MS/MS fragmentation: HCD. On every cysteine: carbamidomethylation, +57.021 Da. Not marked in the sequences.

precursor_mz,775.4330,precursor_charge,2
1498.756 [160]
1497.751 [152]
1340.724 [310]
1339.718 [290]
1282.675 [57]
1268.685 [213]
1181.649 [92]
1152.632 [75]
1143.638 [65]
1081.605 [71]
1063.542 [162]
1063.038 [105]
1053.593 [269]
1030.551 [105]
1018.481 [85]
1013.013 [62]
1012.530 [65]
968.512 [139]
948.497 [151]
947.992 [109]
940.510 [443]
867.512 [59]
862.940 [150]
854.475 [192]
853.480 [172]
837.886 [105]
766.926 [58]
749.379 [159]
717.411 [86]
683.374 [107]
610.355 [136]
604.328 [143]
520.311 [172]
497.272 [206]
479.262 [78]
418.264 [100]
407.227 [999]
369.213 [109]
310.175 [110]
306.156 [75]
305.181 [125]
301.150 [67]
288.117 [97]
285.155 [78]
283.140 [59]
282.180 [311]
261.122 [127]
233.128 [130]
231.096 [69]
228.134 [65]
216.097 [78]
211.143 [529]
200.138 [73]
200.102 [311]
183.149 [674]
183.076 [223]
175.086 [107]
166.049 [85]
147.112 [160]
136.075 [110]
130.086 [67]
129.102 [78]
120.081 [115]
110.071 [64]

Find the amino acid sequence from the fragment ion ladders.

The 2+ precursor ion, m/z 775.4330, has neutral mass 1548.851 Da.

Starting from water plus a proton (19.018), the y series reads from the C-terminus:
y1 147.112: +128.094 = K
y2 310.175: +163.063 = Y
y3 407.227: +97.052 = P
y4 520.311: +113.084 = L/I
y5 683.374: +163.063 = Y
y7 853.480: +170.106 = possibly A + V, or G + L/I
y8 940.510: +87.030 = S
y9 1053.593: +113.083 = L/I
y10 1181.649: +128.056 = Q
y11 1268.685: +87.036 = S
y12 1339.718: +71.033 = A
Beyond the last y ion, up to the whole peptide (MH+): 210.14 = possibly L/I + P

b series | from N-terminus | start H+ (1.007):
b2 211.143: +210.136 = possibly L/I + P
b3 282.180: +71.037 = A
b4 369.213: +87.033 = S
b5 497.272: +128.059 = Q
b6 610.355: +113.083 = L/I
b ion 1030.551: +420.196 = a gap, not read here
b ion 1143.638: +113.087 = L/I
Final b -> MH+ less water: 388.21 = a gap, not read here

These steps get as far as <gap 210.136>ASQLS<gap 170.106>YLPYK, leaving the gaps open. L = Leu or Ile.

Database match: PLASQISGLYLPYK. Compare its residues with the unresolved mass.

Gap 210.136 -> PL (210.137)
Gap 170.106 -> GL (170.106)
Total: 1548.855 Da calculated, 1548.851 Da from the precursor.

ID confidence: 0.99
Annotated peaks: y1 = 147.112, y2 = 310.175, y3 = 407.227, y4 = 520.311, y5 = 683.374, y7 = 853.480, y8 = 940.510, y9 = 1053.593, y10 = 1181.649, y11 = 1268.685, y12 = 1339.718, b2 = 211.143, b3 = 282.180, b4 = 369.213, b5 = 497.272, b6 = 610.355, b10 = 1030.551, b11 = 1143.638, y1-H2O = 129.102, y1-NH3 = 130.086, b5-H2O = 479.262, a2 = 183.149, prec-NH3 2+ = 766.926, internal SQ = 216.097, internal PY-CO = 233.128, internal PY = 261.122, immonium Y = 136.075, y12 iso1 = 1340.724